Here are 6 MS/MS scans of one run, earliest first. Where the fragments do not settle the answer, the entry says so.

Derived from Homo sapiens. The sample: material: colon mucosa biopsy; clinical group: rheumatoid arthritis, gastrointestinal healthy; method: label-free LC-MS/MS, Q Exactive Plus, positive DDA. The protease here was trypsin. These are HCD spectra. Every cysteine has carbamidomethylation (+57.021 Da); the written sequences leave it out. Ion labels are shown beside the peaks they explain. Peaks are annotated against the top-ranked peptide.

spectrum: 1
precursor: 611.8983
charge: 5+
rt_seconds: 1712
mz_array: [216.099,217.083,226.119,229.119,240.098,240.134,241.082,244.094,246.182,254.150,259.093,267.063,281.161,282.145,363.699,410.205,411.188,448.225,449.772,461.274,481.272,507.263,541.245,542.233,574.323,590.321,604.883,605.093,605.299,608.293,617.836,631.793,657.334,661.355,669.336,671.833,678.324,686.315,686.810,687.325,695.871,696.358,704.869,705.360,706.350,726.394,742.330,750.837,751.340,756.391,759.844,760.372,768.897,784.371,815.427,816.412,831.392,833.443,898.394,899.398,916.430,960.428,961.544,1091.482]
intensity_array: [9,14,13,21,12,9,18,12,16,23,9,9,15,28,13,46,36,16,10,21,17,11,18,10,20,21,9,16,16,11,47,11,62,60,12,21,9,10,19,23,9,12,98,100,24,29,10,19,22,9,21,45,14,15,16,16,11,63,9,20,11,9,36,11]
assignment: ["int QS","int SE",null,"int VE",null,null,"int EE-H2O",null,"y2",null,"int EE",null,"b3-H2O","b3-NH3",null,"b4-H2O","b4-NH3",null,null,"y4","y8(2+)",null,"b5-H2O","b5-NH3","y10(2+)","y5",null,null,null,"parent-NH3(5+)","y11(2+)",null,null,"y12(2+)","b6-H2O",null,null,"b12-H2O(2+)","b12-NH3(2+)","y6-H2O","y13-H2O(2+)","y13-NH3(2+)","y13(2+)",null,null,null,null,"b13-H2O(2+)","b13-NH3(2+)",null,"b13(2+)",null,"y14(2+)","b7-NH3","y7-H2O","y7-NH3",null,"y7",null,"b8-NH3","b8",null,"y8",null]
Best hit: QAVEMKNDKSEEEQSSSSVKKDETNVK as its M+1 isotope 90%

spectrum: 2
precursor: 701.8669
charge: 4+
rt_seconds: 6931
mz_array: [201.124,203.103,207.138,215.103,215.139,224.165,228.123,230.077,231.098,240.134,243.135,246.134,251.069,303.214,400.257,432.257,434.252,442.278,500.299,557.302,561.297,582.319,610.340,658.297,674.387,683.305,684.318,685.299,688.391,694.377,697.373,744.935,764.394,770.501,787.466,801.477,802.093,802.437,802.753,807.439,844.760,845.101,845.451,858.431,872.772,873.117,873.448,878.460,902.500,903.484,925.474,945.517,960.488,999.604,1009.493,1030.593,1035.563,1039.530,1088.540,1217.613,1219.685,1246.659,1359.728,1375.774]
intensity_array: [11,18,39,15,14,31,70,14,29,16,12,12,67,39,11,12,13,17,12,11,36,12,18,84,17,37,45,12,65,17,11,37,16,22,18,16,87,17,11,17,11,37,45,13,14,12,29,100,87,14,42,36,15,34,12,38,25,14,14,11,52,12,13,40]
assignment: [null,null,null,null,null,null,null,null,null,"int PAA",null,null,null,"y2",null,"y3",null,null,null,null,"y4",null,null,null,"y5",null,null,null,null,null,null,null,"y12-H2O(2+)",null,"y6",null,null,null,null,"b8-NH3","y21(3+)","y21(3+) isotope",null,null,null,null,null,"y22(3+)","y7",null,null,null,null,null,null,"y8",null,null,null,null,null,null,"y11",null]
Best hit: AVTELGRPAAEYWNSQKDILEEKR as its M+1 isotope 90%

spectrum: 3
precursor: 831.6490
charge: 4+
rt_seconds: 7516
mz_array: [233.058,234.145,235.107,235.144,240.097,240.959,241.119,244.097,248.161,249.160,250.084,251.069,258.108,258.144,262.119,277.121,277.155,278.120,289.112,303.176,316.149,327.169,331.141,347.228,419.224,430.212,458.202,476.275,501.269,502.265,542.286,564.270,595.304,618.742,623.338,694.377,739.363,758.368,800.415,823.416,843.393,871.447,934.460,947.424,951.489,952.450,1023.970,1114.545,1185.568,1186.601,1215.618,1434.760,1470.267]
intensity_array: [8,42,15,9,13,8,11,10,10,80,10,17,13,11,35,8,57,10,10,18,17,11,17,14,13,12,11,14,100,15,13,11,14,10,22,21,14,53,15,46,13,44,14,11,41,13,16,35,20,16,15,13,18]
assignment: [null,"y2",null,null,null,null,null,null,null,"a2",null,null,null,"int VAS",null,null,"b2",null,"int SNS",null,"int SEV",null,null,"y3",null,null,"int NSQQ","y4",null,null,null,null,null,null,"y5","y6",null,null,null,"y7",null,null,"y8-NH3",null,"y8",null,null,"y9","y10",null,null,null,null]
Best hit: YLSEVASGDNKQTTVSNSQQAYQEAFEISK as its M+1 isotope 35%; YLSEVASGDNKQTTVSN[Deamidated]SQQAYQEAFEISK 15%; YLSEVASGDN[Deamidated]KQTTVSNSQQAYQEAFEISK 15%; YLSEVASGDNKQTTVSNSQ[Deamidated]QAYQEAFEISK 10%

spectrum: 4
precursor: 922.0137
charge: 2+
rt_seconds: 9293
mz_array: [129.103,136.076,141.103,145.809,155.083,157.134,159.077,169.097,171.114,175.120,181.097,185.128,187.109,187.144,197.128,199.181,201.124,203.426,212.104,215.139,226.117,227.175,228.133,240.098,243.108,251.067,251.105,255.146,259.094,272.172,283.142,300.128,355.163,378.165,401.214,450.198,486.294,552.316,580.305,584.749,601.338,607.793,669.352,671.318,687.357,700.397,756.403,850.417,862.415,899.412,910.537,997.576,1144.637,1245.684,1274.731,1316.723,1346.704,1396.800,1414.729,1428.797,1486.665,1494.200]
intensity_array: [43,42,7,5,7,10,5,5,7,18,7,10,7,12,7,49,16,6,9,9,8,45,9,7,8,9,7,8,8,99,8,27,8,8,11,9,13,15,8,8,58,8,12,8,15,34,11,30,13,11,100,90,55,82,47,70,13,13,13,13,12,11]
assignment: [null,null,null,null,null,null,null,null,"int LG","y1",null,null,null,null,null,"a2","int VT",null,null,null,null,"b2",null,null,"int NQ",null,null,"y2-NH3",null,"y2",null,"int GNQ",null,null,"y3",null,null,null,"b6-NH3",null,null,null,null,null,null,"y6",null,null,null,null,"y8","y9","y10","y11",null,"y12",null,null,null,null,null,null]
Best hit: LLGNQATFSPIVTVEPR as its M+1 isotope 90%

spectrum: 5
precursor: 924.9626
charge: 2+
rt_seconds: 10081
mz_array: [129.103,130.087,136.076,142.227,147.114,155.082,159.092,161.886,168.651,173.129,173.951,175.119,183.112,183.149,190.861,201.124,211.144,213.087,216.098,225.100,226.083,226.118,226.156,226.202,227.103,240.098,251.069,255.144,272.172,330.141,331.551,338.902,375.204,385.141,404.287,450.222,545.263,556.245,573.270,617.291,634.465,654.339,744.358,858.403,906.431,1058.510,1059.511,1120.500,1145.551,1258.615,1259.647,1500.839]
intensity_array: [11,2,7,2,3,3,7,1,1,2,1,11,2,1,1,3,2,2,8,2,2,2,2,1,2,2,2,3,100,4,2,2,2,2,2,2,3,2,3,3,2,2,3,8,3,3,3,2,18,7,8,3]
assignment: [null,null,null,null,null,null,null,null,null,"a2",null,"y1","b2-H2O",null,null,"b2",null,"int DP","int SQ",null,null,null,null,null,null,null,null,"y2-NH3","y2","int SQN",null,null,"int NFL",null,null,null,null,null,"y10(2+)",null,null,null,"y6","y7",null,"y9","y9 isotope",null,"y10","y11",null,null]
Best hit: ISQNFLSSINEDIDPR as its M+1 isotope 90%

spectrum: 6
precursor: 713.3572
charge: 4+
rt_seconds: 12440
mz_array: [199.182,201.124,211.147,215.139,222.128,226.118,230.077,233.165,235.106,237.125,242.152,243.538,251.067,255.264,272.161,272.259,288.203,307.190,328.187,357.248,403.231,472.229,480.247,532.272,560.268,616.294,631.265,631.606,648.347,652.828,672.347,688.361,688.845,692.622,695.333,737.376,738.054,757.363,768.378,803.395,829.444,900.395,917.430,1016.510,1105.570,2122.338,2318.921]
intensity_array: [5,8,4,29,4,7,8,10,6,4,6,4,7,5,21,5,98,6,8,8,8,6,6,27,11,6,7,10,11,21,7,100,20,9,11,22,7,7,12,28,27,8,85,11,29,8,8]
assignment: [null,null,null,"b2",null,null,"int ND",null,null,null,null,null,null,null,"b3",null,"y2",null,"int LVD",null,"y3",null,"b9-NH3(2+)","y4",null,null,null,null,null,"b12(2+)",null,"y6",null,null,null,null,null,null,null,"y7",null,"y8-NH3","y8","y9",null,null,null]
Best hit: TLGLYGKDQQEAALVDMVNDGVEDLR as its M+1 isotope 85%